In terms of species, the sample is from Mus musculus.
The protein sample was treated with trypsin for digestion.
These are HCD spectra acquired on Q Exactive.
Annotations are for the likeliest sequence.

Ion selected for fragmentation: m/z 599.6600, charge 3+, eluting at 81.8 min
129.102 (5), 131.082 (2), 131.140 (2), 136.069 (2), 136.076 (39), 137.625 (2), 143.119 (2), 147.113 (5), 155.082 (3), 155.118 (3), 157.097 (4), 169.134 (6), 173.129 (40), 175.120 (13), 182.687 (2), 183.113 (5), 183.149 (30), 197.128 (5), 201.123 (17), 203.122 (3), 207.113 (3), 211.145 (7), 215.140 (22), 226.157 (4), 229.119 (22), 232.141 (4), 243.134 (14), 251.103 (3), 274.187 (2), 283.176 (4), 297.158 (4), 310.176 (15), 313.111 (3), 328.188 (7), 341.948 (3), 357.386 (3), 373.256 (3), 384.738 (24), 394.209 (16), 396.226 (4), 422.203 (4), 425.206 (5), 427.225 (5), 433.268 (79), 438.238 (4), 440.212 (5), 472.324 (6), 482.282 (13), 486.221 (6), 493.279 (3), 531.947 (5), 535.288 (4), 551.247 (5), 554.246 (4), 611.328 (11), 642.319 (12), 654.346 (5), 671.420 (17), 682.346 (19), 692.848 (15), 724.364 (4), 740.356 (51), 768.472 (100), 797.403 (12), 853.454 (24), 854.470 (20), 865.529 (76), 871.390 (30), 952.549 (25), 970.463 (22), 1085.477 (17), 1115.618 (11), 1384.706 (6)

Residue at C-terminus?
Arginine (R)

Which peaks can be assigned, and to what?
175.120 y1 +R | 274.187 y2 +V | 373.256 y3 +V | 472.324 y4 +V | 671.420 y6 +AQ | 768.472 y7 +P | 384.738 y7 2+ | 865.529 y8 +P | 433.268 y8 2+ | 952.549 y9 +S | 1115.618 y10 +Y | 243.134 b2 +LE | 486.221 b5 +EGG | 682.346 b7 +PV | 215.140 a2 | 654.346 a7 | 155.082 GP internal | 169.134 PV-CO internal | 197.128 PV internal | 251.103 YS internal | 297.158 PAQ internal | 394.209 PPAQ internal | 396.226 PAQV internal | 493.279 PPAQV internal | 136.076 imm(Y)

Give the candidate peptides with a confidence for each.
  LEEGGPVYSPPAQVVVR [0.99]